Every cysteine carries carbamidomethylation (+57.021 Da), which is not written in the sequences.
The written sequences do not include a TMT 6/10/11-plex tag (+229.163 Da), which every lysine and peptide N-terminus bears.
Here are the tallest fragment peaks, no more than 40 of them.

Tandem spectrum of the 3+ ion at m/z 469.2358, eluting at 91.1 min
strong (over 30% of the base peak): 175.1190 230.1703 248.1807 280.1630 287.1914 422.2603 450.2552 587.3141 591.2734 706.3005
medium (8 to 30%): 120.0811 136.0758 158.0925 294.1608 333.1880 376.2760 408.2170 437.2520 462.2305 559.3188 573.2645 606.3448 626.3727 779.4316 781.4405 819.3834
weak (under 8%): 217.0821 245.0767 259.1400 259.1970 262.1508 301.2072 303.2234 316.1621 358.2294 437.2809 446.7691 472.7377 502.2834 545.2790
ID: GYHLN[+0.9840]EEGTR
Match probability: 0.99
Elemental formula: C57[13C]4H93N16[15N]O21
Calculated monoisotopic mass: 1404.6836 Da
Mass error: +1.4 ppm
Bonds covered: 8 of 9
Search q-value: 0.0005
From protein: Fibulin-1 (FBLN1, P23142)
Measured neutral mass: 1404.686 Da
Peak identities: 175.12: y_1, 333.19: y_3, 462.23: y_4, 591.27: y_5, 706.30: y_6, 819.38: y_7, 287.19: b_1, 450.26: b_2, 587.31: b_3, 294.16: b_3++, 408.22: b_5++, 472.74: b_6++, 158.09: y_1-NH3, 259.14: y_2-NH3, 316.16: y_3-NH3, 573.26: y_5-H2O, 259.20: a_1, 422.26: a_2, 559.32: a_3, 217.08: N[+0.9840]E-CO internal, 245.08: N[+0.9840]E internal, 136.08: imm. Y, 230.17: intact tag

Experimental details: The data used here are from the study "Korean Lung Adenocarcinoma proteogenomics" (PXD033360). In terms of species, the sample is from Homo sapiens. The sample: material: lung tissue; clinical group: never-smoker lung adenocarcinoma without EGFR or ALK alteration; extract: tryptic peptides, high-pH reversed-phase fraction, global proteome; fraction: 13. The protein sample was treated with trypsin for digestion. The instrument in this experiment was Q Exactive; ions were fragmented by HCD.